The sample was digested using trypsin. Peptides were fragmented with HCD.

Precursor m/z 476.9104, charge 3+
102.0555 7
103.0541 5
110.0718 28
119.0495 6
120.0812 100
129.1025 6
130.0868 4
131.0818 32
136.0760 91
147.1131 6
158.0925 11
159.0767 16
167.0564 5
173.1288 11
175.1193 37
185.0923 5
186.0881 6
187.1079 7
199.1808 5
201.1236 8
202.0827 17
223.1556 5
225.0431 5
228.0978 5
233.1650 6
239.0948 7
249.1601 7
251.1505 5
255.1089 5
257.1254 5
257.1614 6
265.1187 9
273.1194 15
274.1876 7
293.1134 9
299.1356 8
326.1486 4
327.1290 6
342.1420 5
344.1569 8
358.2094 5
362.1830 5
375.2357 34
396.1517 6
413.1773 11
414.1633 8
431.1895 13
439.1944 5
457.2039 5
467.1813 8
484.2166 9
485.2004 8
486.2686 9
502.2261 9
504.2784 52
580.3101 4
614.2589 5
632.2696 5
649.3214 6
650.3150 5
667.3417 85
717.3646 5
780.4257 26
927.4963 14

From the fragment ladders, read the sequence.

The precursor ion (m/z 476.9104, charge 3+) has a neutral mass of 1427.709 Da.

y ladder (C-terminus first), start = water + proton (19.018):
y1 175.1193: +156.1015 = R
y2 274.1876: +99.0683 = V
y3 375.2357: +101.0481 = T
y4 504.2784: +129.0427 = E
y5 667.3417: +163.0633 = Y
y6 780.4257: +113.0840 = L/I
y7 927.4963: +147.0706 = F
Gap from the last y ion to MH+: 501.22 = a gap that this step does not resolve

Beginning at a proton (1.007), read the b ions from the N-terminus:
b2 159.0767: +158.0694 = a gap that fits A + S, or G + T (order open)
b? 431.1895: +272.1128 = a gap that this step does not resolve
b? 502.2261: +71.0366 = A

Combined: <gap 158.0694><gap 272.1128>AFLYETVR. These steps give only the mass of each gap. Mass does not tell L from I, so L stands for either.

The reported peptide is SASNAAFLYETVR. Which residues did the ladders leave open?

158.0694: SA, 158.069 by calculation
272.1128: SNA, 272.112 by calculation
Its calculated mass is 1427.704 Da, and the precursor gives 1427.709.

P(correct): 99%
Fragment annotation: {"imm(F)": 120.0812, "imm(Y)": 136.0760, "y5": 667.3417, "y4": 504.2784, "y1": 175.1193, "y3": 375.2357, "a2": 131.0818, "y6": 780.4257, "int. SN": 202.0827, "b2": 159.0767, "int. ASN": 273.1194, "y7": 927.4963, "b5": 431.1895, "int. TV-CO": 173.1288, "b5-H2O": 413.1773, "y1-NH3": 158.0925, "b6-H2O": 484.2166, "int. YE": 293.1134, "y4-H2O": 486.2686, "int. YE-CO": 265.1187, "b6": 502.2261, "b5-NH3": 414.1633, "b6-NH3": 485.2004, "int. TV": 201.1236, "int. ASNA": 344.1569, "y2": 274.1876, "imm(E)": 102.0555, "y2-NH3": 257.1614, "int. NA": 186.0881, "y3-NH3": 358.2094, "b4-H2O": 342.1420, "b3-H2O": 228.0978, "int. ASN-H2O": 255.1089, "y5-NH3": 650.3150, "int. NAA": 257.1254, "b7-NH3": 632.2696}